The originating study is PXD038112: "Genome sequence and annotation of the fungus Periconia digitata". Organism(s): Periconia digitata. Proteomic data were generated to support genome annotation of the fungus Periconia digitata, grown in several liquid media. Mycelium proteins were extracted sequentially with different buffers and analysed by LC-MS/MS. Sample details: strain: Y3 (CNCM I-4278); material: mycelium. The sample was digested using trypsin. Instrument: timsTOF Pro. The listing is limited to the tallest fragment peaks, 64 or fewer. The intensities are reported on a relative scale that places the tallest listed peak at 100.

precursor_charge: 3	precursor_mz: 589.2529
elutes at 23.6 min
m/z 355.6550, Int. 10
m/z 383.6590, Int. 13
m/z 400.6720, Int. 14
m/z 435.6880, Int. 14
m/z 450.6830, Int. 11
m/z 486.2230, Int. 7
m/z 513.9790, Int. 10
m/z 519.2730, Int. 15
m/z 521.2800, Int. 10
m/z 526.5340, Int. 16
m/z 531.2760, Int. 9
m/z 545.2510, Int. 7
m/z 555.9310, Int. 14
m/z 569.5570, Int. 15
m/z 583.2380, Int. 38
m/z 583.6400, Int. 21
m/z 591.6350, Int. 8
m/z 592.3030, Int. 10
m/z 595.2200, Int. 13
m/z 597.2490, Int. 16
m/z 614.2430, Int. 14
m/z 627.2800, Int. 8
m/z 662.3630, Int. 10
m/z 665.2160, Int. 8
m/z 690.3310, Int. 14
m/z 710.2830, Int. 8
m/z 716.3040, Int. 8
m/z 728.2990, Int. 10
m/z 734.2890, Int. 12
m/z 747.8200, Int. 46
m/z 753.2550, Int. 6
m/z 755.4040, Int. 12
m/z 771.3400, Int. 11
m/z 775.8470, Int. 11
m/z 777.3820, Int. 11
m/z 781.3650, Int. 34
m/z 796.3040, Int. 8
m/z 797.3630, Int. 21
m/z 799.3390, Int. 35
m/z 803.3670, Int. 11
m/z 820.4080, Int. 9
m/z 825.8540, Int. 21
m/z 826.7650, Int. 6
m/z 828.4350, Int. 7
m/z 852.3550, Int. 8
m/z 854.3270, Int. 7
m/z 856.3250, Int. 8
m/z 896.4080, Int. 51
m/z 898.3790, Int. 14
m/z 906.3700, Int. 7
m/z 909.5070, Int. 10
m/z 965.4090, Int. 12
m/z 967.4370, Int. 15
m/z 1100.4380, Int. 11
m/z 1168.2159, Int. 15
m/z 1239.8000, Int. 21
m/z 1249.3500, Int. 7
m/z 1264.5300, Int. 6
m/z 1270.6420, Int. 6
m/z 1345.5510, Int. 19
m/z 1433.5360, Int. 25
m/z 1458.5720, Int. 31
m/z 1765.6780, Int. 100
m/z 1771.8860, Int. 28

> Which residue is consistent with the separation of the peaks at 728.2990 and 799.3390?
The distance between the peaks is 71.0400, which fits the residue mass of alanine (A), 71.0371.

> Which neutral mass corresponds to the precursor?
It is 1764.737 Da, since (m/z − 1.00728) × 3 gives that value.

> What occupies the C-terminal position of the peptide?
K, that is, lysine.

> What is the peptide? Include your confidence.
N[+0.9840]GVSHMTAADDFEGVSK
Confidence in the match: strong

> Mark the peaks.
b7-18^2+: 355.6550
b9^2+: 435.6880
y5: 519.2730
y12-17^2+: 627.2800
b7-18: 710.2830
b7: 728.2990
y14^2+: 747.8200
a8: 771.3400
y7: 781.3650
y15^2+: 797.3630
b8: 799.3390
y16^2+: 825.8540
b9-18: 852.3550
y8: 896.4080
y9: 967.4370
b11: 1100.4380
b14: 1433.5360

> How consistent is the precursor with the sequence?
Theoretical m/z 589.2614; mass error -14.5 ppm.

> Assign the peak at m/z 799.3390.
m/z 799.3390: b8, the first 8 residues (NGVSHMTA), charge 1+.